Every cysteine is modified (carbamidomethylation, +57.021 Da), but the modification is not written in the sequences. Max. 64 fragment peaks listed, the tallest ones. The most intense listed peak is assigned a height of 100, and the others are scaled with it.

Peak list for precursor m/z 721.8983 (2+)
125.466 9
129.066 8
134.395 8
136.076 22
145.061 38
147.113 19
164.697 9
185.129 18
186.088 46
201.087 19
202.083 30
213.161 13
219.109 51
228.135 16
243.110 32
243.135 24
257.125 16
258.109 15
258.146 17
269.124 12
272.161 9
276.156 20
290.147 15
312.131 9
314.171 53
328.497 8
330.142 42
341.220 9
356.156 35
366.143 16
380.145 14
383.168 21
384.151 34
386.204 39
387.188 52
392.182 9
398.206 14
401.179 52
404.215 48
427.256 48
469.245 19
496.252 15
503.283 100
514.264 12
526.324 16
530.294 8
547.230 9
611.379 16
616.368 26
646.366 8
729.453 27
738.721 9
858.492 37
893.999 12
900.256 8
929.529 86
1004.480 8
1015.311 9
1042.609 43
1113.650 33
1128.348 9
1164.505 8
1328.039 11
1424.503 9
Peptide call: SGGQALAELIVQEK
Estimated confidence: 0.99
Other possibilities: nothing close
Elemental formula: C62H107N17O22 | Calculated monoisotopic mass: 1441.7777 Da | Matched intensity: 73% | Cleavages seen: 12 of 13 | Protein's organism: Homo sapiens | Order taken from the database: S1-G2
Fragment matches:
y(1): 147.113
y(2): 276.156
y(3): 404.215
y(4): 503.283
y(5): 616.368
y(6): 729.453
y(7): 858.492
y(8): 929.529
y(9): 1042.609
y(10): 1113.650
b(2): 145.061
b(3): 202.083
b(4): 330.142
b(5): 401.179
b(6): 514.264
y(2)-H2O: 258.146
y(3)-H2O: 386.204
y(3)-NH3: 387.188
b(4)-H2O: 312.131
b(5)-H2O: 383.168
b(5)-NH3: 384.151
b(6)-H2O: 496.252
int(AL): 185.129
int(GQ): 186.088
int(AE): 201.087
int(IV): 213.161
int(VQ): 228.135
int(GGQ): 243.110
int(EL): 243.135
int(GQA): 257.125
int(QE): 258.109
int(LAE): 314.171
int(IVQ): 341.220
int(LAEL): 427.256

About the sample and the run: The analysed material came from Homo sapiens. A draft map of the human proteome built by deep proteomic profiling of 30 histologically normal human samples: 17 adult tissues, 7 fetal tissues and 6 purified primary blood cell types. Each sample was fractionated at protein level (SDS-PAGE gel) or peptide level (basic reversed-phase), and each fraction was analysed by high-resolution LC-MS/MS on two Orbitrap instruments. Experimental condition: clinical group: histologically normal; time: adult; material: heart; extract: basic reversed-phase peptide fractionation; method: basic reversed-phase fractionation, LTQ Orbitrap Elite; fraction: 07. MS/MS fragmentation: HCD.